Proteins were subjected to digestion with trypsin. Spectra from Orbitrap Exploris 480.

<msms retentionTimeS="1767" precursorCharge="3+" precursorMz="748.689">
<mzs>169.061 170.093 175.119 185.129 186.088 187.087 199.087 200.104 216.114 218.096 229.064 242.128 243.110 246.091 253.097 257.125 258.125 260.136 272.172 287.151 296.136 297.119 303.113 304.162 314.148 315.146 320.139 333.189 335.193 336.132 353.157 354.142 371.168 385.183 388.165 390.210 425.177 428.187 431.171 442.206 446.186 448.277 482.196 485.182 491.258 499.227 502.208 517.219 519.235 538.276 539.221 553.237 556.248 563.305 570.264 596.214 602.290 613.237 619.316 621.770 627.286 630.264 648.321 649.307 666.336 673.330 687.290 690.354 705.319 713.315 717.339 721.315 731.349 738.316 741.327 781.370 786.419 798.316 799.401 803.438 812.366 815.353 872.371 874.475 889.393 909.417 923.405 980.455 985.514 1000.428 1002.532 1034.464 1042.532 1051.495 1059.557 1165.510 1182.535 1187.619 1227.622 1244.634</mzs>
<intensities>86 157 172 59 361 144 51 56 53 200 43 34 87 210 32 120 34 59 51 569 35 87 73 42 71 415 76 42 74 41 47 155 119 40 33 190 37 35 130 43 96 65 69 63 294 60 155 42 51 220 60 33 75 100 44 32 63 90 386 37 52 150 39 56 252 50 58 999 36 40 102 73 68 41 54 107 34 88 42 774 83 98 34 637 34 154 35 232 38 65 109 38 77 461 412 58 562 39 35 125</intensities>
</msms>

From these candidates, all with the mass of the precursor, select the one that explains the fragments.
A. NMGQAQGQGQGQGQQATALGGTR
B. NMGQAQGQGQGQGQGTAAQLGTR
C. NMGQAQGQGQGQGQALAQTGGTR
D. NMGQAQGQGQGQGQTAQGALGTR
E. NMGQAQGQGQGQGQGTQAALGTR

C, that is, NMGQAQGQGQGQGQALAQTGGTR. Count of matched b and y ions: 17 for A, 16 for B, 21 for C, 16 for D and 16 for E.

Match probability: 99%
Ion assignments: y1 175.119, internal AL 185.129, internal GQ 186.088, internal QA 200.104, a2 218.096, b2-NH3 229.064, internal GQG 243.110, b2 246.091, internal GQA 257.125, b3 303.113, internal QGQ 314.148, y3 333.189, internal QGQG 371.168, internal GQAQ 385.183, internal MGQA 388.165, y4 390.210, b4 431.171, b5-NH3 485.182, y5 491.258, b5 502.208, y6-NH3 602.290, b6-NH3 613.237, y6 619.316, b6 630.264, y7-NH3 673.330, b7 687.290, y7 690.354, y8-NH3 786.419, b8-NH3 798.316, y8 803.438, b8 815.353, b9 872.371, y9 874.475, y10-NH3 985.514, b10 1000.428, y10 1002.532, y11-NH3 1042.532, y11 1059.557, y12 1187.619, y13 1244.634